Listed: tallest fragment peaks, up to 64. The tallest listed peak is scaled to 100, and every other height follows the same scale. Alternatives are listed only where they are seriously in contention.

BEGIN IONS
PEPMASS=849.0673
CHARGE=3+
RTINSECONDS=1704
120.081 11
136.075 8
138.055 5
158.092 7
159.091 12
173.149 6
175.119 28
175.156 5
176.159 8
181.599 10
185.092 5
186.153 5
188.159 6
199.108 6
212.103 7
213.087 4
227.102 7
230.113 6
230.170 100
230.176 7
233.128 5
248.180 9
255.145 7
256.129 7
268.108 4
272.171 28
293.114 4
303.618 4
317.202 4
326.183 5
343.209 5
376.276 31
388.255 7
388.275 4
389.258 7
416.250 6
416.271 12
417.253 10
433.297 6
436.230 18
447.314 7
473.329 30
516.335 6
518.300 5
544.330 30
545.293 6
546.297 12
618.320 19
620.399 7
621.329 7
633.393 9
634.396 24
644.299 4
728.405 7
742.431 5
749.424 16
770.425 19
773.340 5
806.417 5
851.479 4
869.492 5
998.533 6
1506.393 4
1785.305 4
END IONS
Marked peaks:
- y1 +R, 175.12
- y2 +P, 272.17
- y6, 644.30
- y7 +E, 773.34
- b1 +(tmt)-S, 317.20
- b2 +V, 416.27
- b3 +Q, 544.33
- b5 +PE, 770.43
- b6 +V, 869.49
- b7 +E, 998.53
- y1-NH3, 158.09
- y2-NH3, 255.15
- b6-H2O, 851.48
- a2, 388.28
- a3, 516.34
- a5, 742.43
- tag ion, 230.17
Peptide call: (tmt)-SVQPEVELSGGSGSGGDEGADEPR, probability 90%
Mods: a TMT 6/10/11-plex tag on the N-terminus; Molecular formula: C100[13C]4H166N29[15N]O44; Calculated monoisotopic mass: 2544.1779 Da; Error: +0.9 ppm; Matched intensity: 40%; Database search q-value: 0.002; Taxon: Rattus norvegicus; Measured neutral mass: 2544.180 Da; Stretches of unproven order: P4-E5, L8-D17, G19-E22

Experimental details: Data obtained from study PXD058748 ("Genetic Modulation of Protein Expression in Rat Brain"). Material from Rattus norvegicus was analysed. Digest: trypsin. Acquired on Orbitrap Fusion with HCD.